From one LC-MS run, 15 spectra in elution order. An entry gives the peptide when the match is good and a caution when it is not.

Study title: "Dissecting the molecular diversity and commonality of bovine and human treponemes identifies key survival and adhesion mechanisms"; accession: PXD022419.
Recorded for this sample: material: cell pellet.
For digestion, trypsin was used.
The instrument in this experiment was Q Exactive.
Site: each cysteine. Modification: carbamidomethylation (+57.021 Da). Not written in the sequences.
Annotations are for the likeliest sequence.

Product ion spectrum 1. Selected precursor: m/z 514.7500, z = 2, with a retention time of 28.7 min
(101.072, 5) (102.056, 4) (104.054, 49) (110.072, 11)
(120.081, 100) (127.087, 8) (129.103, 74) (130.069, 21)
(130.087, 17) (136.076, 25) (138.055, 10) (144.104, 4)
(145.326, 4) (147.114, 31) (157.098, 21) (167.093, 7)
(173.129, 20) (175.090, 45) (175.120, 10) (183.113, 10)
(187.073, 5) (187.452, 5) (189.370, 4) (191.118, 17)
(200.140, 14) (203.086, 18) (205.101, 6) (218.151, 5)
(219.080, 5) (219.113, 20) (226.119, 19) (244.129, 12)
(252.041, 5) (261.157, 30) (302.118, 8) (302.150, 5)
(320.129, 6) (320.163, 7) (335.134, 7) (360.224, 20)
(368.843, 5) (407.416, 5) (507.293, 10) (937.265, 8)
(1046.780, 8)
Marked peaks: {"104.054": "Imm-M", "120.081": "Imm-F", "129.103": "y1-H2O", "130.087": "y1-NH3", "147.114": "y1", "175.090": "a2", "191.118": "int. AF-CO", "203.086": "b2", "219.080": "int. AM[+15.9949]", "219.113": "int. AF", "244.129": "y2-NH3", "261.157": "y2", "302.118": "int. AM[+15.9949]T-H2O", "302.150": "int. TAF-H2O", "320.129": "int. AM[+15.9949]T", "320.163": "int. TAF", "360.224": "y3", "507.293": "y4"}
Proposed peptide: MAM[+15.9949]TAFVNK
Posterior probability: 0.80
Also possible: M[+15.9949]AMTAFVNK (confidence 0.15)
Positional isomers that this scan does not fully resolve.

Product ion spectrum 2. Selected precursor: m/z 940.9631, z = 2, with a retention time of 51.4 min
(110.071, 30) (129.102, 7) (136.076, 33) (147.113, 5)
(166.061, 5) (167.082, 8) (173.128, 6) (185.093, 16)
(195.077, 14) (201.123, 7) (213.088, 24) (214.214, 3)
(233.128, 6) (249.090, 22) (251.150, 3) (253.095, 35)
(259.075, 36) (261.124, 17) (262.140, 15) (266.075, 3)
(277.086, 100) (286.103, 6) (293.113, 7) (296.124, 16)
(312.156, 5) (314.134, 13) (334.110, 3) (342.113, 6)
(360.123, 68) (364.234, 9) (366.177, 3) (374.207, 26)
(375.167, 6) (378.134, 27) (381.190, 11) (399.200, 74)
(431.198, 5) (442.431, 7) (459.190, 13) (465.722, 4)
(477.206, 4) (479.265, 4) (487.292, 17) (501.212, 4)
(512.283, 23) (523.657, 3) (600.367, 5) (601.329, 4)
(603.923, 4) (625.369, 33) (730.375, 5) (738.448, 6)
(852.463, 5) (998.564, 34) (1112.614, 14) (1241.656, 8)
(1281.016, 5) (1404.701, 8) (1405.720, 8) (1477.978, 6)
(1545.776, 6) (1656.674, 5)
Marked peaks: {"110.071": "Imm-H", "129.102": "y1-H2O", "136.076": "Imm-Y", "147.113": "y1", "173.128": "int. TV-CO", "201.123": "int. TV", "213.088": "b2-CH4SO", "233.128": "int. PY-CO", "249.090": "a2", "251.150": "int. IH", "253.095": "int. HD", "259.075": "b2-H2O", "261.124": "int. PY", "262.140": "y2", "277.086": "b2", "293.113": "int. YE", "314.134": "b3-CH4SO", "360.123": "b3-H2O", "364.234": "int. LIH", "366.177": "int. IHD", "374.207": "int. PYI", "375.167": "int. NPY", "378.134": "b3", "381.190": "y3-H2O", "399.200": "y3", "459.190": "b4-H2O", "477.206": "b4", "479.265": "int. LIHD", "487.292": "int. PYIL", "512.283": "y4", "625.369": "y5", "738.448": "y6", "998.564": "y8", "1112.614": "y9", "1241.656": "y10"}
Proposed peptide: M[+15.9949]ETVYENPYILIHDK
Posterior probability: 0.99

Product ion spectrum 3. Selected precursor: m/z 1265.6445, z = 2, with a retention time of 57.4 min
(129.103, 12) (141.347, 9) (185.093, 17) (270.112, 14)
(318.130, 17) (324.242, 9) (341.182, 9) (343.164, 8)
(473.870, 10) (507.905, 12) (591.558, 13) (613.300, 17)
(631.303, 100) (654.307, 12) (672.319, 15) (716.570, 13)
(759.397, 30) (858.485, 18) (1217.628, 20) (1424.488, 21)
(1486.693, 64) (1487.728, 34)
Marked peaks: {"129.103": "y1-H2O", "185.093": "b2-H2O", "318.130": "b3", "613.300": "y6-H2O", "631.303": "y6", "672.319": "b7-H2O", "759.397": "y7", "858.485": "y8", "1217.628": "y11", "1486.693": "y14"}
Proposed peptide: TTDITGTIQLPDGVEMVKPGDNTK
Posterior probability: 0.90

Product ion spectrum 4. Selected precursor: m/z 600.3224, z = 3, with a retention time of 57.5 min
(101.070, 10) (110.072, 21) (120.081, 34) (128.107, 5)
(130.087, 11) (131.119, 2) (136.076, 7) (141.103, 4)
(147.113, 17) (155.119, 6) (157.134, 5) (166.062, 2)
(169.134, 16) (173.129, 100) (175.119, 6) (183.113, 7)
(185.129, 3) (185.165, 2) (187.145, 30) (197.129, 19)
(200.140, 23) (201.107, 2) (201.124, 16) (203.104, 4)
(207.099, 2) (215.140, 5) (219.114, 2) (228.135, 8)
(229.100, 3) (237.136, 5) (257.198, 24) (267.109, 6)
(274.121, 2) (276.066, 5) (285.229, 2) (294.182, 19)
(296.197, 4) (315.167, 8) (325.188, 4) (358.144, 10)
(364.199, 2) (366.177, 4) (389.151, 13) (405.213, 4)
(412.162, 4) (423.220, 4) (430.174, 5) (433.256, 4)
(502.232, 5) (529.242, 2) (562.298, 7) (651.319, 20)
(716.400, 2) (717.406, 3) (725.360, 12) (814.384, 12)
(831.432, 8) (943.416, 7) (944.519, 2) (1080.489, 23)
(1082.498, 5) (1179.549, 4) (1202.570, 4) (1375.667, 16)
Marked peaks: {"110.072": "Imm-H", "120.081": "Imm-F", "175.119": "y1", "187.145": "a2", "197.129": "b2-H2O", "215.140": "b2", "228.135": "int. GIG", "366.177": "int. HID", "716.400": "y7", "831.432": "y8", "944.519": "y9"}
Proposed peptide: TIIAFDGHIDTVGIGNR
Posterior probability: 0.90

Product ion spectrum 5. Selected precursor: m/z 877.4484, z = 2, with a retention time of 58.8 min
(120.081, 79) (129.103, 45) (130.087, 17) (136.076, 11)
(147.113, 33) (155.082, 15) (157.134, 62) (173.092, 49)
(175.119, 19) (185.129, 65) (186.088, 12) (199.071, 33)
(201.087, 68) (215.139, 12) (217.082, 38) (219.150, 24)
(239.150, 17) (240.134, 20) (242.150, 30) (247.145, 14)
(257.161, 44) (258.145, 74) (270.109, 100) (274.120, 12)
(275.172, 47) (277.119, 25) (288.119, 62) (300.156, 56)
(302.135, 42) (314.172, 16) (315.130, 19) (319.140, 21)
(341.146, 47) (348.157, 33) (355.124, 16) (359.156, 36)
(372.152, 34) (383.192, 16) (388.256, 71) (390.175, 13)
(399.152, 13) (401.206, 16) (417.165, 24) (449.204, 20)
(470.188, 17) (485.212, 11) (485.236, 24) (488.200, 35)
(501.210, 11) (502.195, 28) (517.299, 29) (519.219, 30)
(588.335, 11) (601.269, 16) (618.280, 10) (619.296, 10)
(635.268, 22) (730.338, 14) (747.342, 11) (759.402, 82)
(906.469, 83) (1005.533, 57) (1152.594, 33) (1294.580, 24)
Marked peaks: no ion series assigned
Proposed peptide: no reliable match
Seems to contain ions of: IADTAEFVFGNAEIQK [z=2] - y1 147.113, b2 185.129, y2 275.172, b3 300.156, y3 388.256, b4 401.206, y4 517.299, y5 588.335, y7 759.402, y8 906.469, y9 1005.533

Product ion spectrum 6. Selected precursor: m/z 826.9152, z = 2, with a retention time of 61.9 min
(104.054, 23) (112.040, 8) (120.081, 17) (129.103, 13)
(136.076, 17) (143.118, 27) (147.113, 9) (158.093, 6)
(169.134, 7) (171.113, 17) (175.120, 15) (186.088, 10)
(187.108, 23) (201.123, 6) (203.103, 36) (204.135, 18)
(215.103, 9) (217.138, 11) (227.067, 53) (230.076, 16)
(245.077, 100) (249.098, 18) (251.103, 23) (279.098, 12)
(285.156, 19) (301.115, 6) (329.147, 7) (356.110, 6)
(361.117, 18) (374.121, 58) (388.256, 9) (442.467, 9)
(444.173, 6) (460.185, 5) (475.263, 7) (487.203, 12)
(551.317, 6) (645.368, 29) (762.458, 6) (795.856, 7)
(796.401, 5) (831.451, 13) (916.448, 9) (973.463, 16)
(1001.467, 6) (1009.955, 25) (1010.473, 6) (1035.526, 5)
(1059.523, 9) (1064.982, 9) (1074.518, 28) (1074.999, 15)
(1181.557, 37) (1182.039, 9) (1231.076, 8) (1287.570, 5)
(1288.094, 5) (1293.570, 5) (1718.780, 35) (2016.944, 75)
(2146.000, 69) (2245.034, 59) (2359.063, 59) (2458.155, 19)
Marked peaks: {"120.081": "Imm-F", "129.103": "y1-H2O", "136.076": "Imm-Y", "143.118": "a2", "147.113": "y1", "171.113": "b2", "187.108": "y2-NH3", "204.135": "y2", "285.156": "b3", "388.256": "y4", "551.317": "y5", "1035.526": "y9"}
Proposed peptide: AVNADFCNPLYALGK
Posterior probability: 0.85

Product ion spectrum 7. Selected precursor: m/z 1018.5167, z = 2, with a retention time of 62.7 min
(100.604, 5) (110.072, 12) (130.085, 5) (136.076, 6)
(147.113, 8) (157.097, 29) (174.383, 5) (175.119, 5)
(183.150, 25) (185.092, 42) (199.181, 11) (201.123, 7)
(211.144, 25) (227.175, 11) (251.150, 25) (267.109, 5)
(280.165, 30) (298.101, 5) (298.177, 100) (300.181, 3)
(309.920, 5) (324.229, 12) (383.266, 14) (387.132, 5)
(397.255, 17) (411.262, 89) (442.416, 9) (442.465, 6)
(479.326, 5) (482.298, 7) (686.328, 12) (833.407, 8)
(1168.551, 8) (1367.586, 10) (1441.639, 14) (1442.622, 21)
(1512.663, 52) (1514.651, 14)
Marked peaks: {"110.072": "Imm-H", "130.085": "y1-NH3", "147.113": "y1", "157.097": "a2", "183.150": "int. PI-CO", "185.092": "b2", "199.181": "int. IL-CO", "211.144": "int. PI", "227.175": "int. IL", "251.150": "int. HL", "267.109": "int. EH", "280.165": "b3-H2O", "298.177": "b3", "324.229": "int. PIL", "383.266": "a4", "397.255": "y3", "411.262": "b4", "686.328": "y5", "833.407": "y6", "1168.551": "y9", "1367.586": "y11-NH3", "1441.639": "y12", "1512.663": "y13"}
Proposed peptide: SPILIAGSEFSTFCEHLK
Posterior probability: 0.99

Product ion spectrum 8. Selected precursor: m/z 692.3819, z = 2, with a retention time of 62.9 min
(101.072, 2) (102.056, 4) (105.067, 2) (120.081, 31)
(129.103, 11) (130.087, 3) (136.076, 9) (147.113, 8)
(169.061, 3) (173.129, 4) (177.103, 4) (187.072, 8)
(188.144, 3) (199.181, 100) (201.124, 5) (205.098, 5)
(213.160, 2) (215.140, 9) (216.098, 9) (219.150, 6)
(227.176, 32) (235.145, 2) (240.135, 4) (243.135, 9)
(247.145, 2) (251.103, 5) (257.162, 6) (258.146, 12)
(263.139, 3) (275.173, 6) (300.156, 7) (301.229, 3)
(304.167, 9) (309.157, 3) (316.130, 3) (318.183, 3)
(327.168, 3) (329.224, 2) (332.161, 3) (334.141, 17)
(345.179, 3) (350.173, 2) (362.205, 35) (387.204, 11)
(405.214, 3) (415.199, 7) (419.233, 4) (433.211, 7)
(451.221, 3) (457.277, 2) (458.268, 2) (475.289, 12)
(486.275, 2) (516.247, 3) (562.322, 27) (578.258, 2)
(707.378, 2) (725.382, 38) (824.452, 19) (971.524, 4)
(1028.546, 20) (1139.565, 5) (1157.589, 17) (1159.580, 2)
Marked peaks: {"101.072": "Imm-Q", "102.056": "Imm-E", "120.081": "Imm-F", "129.103": "y1-H2O", "130.087": "y1-NH3", "136.076": "Imm-Y", "147.113": "y1", "169.061": "int. EG-H2O", "173.129": "int. SL-CO", "177.103": "int. GF-CO", "187.072": "int. EG", "199.181": "a2", "201.124": "int. SL", "205.098": "int. GF", "215.140": "int. LE-CO", "216.098": "int. SQ", "219.150": "int. FV-CO", "227.176": "b2", "235.145": "int. VY-CO", "243.135": "int. LE", "247.145": "int. FV", "251.103": "int. YS", "257.162": "y2-H2O", "258.146": "y2-NH3", "263.139": "int. VY", "275.173": "y2", "300.156": "int. LEG", "304.167": "int. GFV", "316.130": "int. EGF-H2O", "332.161": "int. VYS-H2O", "334.141": "int. EGF", "345.179": "y3-NH3", "350.173": "int. VYS", "362.205": "y3", "433.211": "int. EGFV", "451.221": "int. YSLS", "457.277": "y4-H2O", "475.289": "y4", "562.322": "y5", "707.378": "y6-H2O", "725.382": "y6", "824.452": "y7", "971.524": "y8", "1028.546": "y9", "1157.589": "y10"}
Proposed peptide: LLEGFVYSLSQK
Posterior probability: 0.99

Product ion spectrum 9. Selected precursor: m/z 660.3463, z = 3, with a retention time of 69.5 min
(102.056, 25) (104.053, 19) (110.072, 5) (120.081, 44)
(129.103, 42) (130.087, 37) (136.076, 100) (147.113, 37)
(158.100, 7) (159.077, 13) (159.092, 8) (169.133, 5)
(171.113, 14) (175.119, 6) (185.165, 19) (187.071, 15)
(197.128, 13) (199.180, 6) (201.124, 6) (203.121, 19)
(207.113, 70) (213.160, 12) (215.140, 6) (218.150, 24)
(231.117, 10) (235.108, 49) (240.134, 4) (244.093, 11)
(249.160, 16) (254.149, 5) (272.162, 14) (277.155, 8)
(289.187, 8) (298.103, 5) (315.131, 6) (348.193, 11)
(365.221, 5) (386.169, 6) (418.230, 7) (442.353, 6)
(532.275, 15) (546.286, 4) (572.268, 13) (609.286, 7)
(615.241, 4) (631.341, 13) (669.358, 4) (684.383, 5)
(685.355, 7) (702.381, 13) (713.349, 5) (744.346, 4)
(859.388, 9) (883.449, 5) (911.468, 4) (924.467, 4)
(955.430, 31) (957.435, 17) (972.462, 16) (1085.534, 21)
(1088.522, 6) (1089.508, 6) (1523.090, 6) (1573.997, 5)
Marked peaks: {"102.056": "Imm-E", "104.053": "Imm-M", "129.103": "y1-H2O", "130.087": "y1-NH3", "136.076": "Imm-Y", "147.113": "y1", "201.124": "y2-NH3", "203.121": "a2", "218.150": "y2", "231.117": "b2", "272.162": "y3-NH3", "289.187": "y3", "315.131": "int. NEA", "348.193": "int. ALY", "386.169": "int. NEAA", "418.230": "y4", "532.275": "y5", "631.341": "y6", "685.355": "y7-NH3", "702.381": "y7", "1088.522": "y11"}
Proposed peptide: MVSALYLIGEEAAVNEAAK
Posterior probability: 0.99

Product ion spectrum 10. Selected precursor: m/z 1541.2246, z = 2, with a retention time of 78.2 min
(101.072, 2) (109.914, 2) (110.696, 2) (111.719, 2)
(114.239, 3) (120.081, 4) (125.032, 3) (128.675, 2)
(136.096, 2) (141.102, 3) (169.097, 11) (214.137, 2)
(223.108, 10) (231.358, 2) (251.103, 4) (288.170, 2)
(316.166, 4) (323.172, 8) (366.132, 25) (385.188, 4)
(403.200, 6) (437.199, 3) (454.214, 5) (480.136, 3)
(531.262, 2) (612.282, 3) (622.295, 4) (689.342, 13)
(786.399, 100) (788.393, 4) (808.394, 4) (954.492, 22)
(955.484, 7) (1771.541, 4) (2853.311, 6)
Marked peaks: {"101.072": "Imm-Q", "120.081": "Imm-F", "141.102": "int. PA-CO", "169.097": "int. PA", "223.108": "a2", "251.103": "b2", "316.166": "y2-NH3", "323.172": "int. PPQ", "366.132": "b3", "403.200": "int. PAFS", "454.214": "int. PPQM", "531.262": "int. PAFSQ", "689.342": "y5", "786.399": "y6", "954.492": "y8"}
Proposed peptide: SYDVPAFSQGTFFTTYTVDPAPPQMWK
Posterior probability: 0.60

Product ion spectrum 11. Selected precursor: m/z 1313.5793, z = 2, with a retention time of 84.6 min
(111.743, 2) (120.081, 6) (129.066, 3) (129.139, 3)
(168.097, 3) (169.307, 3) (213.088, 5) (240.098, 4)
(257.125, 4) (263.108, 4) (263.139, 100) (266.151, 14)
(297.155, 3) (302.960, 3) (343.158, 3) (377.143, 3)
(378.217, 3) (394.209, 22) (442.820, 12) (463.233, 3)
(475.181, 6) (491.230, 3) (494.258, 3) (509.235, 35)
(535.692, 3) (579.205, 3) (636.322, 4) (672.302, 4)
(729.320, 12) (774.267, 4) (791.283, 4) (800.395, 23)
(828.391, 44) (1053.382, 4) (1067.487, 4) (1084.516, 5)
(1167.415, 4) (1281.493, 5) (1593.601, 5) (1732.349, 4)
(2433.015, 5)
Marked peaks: {"120.081": "Imm-F", "240.098": "b2-NH3", "257.125": "b2", "263.139": "y2", "266.151": "int. PPA", "297.155": "int. PAQ", "343.158": "int. DNL", "377.143": "int. FDN", "394.209": "int. QPPA", "475.181": "int. PDFD", "509.235": "int. PPAQD", "672.302": "int. PPAQDY", "1067.487": "b10-NH3", "1084.516": "b10"}
Proposed peptide: QQPPAQDYGVPDFDNSDFDNLPF
Posterior probability: 0.60

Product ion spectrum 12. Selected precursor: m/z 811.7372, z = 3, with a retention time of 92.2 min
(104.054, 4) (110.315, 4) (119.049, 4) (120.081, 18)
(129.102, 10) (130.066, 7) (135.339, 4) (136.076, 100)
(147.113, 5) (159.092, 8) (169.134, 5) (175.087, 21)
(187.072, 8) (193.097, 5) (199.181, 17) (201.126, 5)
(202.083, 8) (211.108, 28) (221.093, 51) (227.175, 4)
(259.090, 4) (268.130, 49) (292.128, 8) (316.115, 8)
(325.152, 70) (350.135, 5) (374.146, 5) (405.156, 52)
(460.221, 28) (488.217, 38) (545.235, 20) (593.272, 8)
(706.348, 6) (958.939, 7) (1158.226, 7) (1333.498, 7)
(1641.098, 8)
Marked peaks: no ion series assigned
Proposed peptide: none found

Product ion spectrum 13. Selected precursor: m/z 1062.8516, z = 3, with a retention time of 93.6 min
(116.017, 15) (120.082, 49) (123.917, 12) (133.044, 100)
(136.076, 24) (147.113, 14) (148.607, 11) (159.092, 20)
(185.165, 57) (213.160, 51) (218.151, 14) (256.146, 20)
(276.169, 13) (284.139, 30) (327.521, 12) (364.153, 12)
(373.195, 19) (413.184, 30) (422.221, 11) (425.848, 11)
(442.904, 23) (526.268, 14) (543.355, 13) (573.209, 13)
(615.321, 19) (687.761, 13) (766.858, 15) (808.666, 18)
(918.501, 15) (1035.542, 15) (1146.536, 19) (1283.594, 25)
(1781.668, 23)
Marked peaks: {"120.082": "Imm-F", "133.044": "Imm-C(cam)", "136.076": "Imm-Y", "147.113": "y1", "159.092": "Imm-W", "185.165": "a2", "213.160": "b2", "218.151": "y2", "256.146": "int. PW-CO", "284.139": "int. PW", "364.153": "int. YEA", "373.195": "b3", "413.184": "int. PWE", "526.268": "int. PWEI", "573.209": "int. CPWE", "615.321": "y5", "1146.536": "y12", "1283.594": "y13"}
Proposed peptide: IVCPWEIYEALAEMVVHGSASGTAYSFAK
Posterior probability: 0.90

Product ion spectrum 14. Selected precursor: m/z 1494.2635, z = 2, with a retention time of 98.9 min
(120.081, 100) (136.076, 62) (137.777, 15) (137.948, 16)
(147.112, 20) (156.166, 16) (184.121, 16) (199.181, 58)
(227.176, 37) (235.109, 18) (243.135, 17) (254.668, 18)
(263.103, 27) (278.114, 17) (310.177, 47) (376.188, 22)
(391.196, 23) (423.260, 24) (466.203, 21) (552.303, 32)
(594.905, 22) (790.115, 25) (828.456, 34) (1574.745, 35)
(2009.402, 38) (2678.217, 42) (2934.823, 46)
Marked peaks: no ion series assigned
Proposed peptide: unassigned

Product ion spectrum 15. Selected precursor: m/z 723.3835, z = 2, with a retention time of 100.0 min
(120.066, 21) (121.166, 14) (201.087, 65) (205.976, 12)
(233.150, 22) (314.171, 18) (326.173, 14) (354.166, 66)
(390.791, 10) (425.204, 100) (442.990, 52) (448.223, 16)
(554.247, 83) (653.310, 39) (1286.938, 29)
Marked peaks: {"120.066": "y1", "201.087": "int. AE", "233.150": "y2", "314.171": "int. ELA", "326.173": "a3", "354.166": "b3", "425.204": "b4", "554.247": "b5", "653.310": "b6"}
Proposed peptide: [-17.0265]-QELAEVLFGSGVIT
Posterior probability: 0.90